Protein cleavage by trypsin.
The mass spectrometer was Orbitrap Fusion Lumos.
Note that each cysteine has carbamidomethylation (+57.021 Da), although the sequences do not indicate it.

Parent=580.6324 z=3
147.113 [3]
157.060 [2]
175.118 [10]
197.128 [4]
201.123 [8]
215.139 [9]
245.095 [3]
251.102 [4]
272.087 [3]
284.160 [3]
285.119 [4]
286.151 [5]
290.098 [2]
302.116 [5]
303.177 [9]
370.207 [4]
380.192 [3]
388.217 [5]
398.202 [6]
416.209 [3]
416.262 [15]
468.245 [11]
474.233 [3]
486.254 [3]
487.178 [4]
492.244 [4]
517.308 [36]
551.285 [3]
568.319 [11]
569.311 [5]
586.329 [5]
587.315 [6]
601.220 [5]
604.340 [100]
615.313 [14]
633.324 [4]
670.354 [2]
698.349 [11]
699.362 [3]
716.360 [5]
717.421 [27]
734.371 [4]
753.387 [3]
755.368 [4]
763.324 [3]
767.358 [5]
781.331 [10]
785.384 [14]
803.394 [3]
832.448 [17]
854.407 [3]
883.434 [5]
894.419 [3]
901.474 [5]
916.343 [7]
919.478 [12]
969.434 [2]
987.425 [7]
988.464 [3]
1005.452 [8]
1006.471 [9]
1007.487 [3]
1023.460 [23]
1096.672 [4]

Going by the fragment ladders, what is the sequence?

Converting the precursor at m/z 580.6324 (3+) to neutral mass gives 1738.875 Da.

The y ions, taken from the C-terminus, build up from water plus a proton (19.018):
y1 175.118: +156.100 = R
y2 303.177: +128.059 = Q
y3 416.262: +113.085 = L/I
y4 517.308: +101.046 = T
y5 604.340: +87.032 = S
y6 717.421: +113.081 = L/I
y7 832.448: +115.027 = D
y8 919.478: +87.030 = S
MH+ exceeds the last y ion by 820.40, corresponding to a gap, left open

b ions read from the N-terminal end; the starting point is a proton (1.007):
b(n) 486.254: +485.247 = a gap, left open
b(n) 633.324: +147.070 = F
b(n) 734.371: +101.047 = T
b(n) 1023.460: +289.089 = a gap that could be C(+57.02) + E

Joining the ladders at b 734.371 and y 919.478: 87.04 = S

Result: [485.247]FTSSDLSTLQR, incomplete where a mass is shown. Each L may be isoleucine.

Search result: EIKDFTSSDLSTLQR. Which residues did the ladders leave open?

485.247 Da is EIKD, whose residues add up to 485.249.
Calculated mass 1738.874 Da; observed 1738.875 Da.

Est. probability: 0.99
Fragment annotation:
175.118  y1
303.177  y2
416.262  y3
517.308  y4
604.340  y5
717.421  y6
832.448  y7
919.478  y8
486.254  b4
633.324  b5
734.371  b6
1023.460  b9
286.151  y2-NH3
586.329  y5-H2O
587.315  y5-NH3
901.474  y8-H2O
468.245  b4-H2O
615.313  b5-H2O
716.360  b6-H2O
803.394  b7-H2O
1005.452  b9-H2O
215.139  a2
201.123  internal LS
272.087  internal SSD-H2O
290.098  internal SSD
492.244  internal KDFT